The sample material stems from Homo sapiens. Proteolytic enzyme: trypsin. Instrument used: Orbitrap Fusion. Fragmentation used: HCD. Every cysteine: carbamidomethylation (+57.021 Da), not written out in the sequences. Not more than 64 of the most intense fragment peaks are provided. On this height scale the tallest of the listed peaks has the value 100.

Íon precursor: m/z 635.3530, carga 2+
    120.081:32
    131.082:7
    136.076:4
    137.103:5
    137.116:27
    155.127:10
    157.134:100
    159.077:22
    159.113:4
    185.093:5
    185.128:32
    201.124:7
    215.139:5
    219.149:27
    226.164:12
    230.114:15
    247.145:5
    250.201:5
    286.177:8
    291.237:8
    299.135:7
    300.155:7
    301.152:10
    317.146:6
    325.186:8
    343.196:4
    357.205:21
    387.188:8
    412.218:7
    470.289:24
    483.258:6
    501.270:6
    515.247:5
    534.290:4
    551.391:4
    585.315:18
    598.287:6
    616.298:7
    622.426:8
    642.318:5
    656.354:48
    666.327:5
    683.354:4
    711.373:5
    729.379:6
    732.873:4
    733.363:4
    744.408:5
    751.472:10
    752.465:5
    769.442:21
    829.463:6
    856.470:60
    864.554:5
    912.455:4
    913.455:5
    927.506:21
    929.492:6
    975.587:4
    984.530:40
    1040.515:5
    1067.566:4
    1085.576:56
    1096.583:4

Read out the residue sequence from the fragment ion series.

A neutral mass of 1268.691 Da follows from the precursor at m/z 635.3530 with charge 2+.

The y series is read from the C-terminus and starts from water plus a proton (19.018):
y1 155.127: +136.109 = K(+8.01)
y2 226.164: +71.037 = A
y3 357.205: +131.041 = M
y4 470.289: +113.084 = L/I
y5 585.315: +115.026 = D
y6 656.354: +71.039 = A
y7 769.442: +113.088 = L/I
y8 856.470: +87.028 = S
y9 927.506: +71.036 = A
y10 984.530: +57.024 = G
y11 1085.576: +101.046 = T
Gap between the last y ion and the whole peptide (MH+): 184.12 = perhaps A + L/I (order unknown)

From a start of one proton (1.007), the b ions read from the N-terminal end:
b2 185.128: +184.121 = perhaps A + L/I (order unknown)
b3 286.177: +101.049 = T
b4 343.196: +57.019 = G
b6 501.270: +158.074 = perhaps A + S, or G + T (order unknown)

Combined: [184.121]TGASLADLMAK(+8.01). These steps give only the mass of each gap. Any L could be I.

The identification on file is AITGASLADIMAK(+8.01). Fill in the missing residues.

Gap 184.121 -> AI (184.121)
The peptide's calculated mass is 1268.689 Da.

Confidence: 99%
Matched peaks:
ion	m/z
internal TG-28	131.08
y1-18	137.12
y1	155.13
a2	157.13
internal TG	159.08
b2	185.13
internal SL	201.12
internal IT	215.14
y2	226.16
internal TGA	230.11
b3	286.18
internal LAD	300.16
internal TGAS	317.15
b4-18	325.19
b4	343.20
y3	357.21
internal SLAD	387.19
y4	470.29
b6-18	483.26
b6	501.27
y11-18(2+)	534.29
y5	585.32
y6	656.35
y7	769.44
y8	856.47
y9	927.51
y10	984.53
y11-18	1067.57
y11	1085.58